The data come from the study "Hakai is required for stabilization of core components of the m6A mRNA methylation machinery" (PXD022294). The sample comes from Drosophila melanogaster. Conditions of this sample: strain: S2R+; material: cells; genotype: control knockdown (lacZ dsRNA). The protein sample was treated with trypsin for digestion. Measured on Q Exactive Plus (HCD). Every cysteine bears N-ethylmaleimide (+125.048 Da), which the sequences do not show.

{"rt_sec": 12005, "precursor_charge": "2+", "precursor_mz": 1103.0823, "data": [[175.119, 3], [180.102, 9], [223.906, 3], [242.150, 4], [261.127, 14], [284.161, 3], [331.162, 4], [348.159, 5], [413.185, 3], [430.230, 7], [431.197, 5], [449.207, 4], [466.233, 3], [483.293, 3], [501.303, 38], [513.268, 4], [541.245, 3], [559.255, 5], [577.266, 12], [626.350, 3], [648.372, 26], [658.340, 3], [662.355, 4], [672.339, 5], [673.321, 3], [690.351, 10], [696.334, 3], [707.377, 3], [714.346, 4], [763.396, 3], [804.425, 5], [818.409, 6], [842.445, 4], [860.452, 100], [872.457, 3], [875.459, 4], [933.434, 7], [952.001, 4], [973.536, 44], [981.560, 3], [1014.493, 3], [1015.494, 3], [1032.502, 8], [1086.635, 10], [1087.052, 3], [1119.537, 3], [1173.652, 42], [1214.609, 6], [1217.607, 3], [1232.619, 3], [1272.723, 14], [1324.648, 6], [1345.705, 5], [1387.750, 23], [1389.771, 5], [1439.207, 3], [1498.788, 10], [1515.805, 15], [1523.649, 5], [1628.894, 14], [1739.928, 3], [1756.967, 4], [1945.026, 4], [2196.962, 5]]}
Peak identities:
501.303,y5
648.372,y6
763.396,y7
860.452,y8
973.536,y9
1173.652,y11
1272.723,y12
1387.750,y13
1515.805,y14
1628.894,y15
1945.026,y18
261.127,b2
348.159,b3
449.207,b4
577.266,b5
690.351,b6
818.409,b7
933.434,b8
1032.502,b9
1119.537,b10
1232.619,b11
1345.705,b12
483.293,y5-18
842.445,y8-18
1498.788,y14-17
1739.928,y16-17
284.161,b3-64
431.197,b4-18
513.268,b5-64
559.255,b5-18
626.350,b6-64
672.339,b6-18
673.321,b6-17
1014.493,b9-18
1214.609,b11-18
662.355,a6
242.150,int QL
430.230,int STQL
1015.494,b9-18 isotope
Sequences that fit:
1) LM[+15.9949]STQLQDVSILPDFPGTVK, near certain
Molecular formula: C98H161N23O32S; Explained intensity: 82%; Cleavages seen: 14 of 19; Observed mass: 2204.150 Da